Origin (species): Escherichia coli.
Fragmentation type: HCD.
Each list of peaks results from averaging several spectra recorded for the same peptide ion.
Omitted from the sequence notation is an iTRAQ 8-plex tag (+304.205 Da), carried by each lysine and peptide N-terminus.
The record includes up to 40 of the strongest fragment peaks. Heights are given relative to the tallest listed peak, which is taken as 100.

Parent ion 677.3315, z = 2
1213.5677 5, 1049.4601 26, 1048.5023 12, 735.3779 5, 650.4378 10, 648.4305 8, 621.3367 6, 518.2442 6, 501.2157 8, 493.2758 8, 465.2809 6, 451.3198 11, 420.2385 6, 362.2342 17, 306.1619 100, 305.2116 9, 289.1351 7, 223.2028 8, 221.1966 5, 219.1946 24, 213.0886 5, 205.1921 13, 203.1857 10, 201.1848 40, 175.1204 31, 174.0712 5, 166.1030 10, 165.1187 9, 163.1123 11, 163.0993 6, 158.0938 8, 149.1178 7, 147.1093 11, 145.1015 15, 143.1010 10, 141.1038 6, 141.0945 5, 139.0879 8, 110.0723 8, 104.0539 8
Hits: {"GMQNTPDMR": "confident"}
Modifications: only the fixed ones; Calculated mass: 1352.6484 Da; Share of listed intensity explained: 46%; Cleavages seen: 7 of 8; Species: Escherichia coli; Residues the ladder does not order: P6-D7
What each peak is: 306.1619 -> y(2); 175.1204 -> y(1); 362.2342 -> b(1); 1048.5023 -> b(7); 305.2116 -> whole tag; 104.0539 -> immonium M; 493.2758 -> b(2); 501.2157 -> y(4)-NH3; 158.0938 -> y(1)-NH3; 289.1351 -> y(2)-NH3; 621.3367 -> b(3); 465.2809 -> a(2); 518.2442 -> y(4); 735.3779 -> b(4); 213.0886 -> int. PD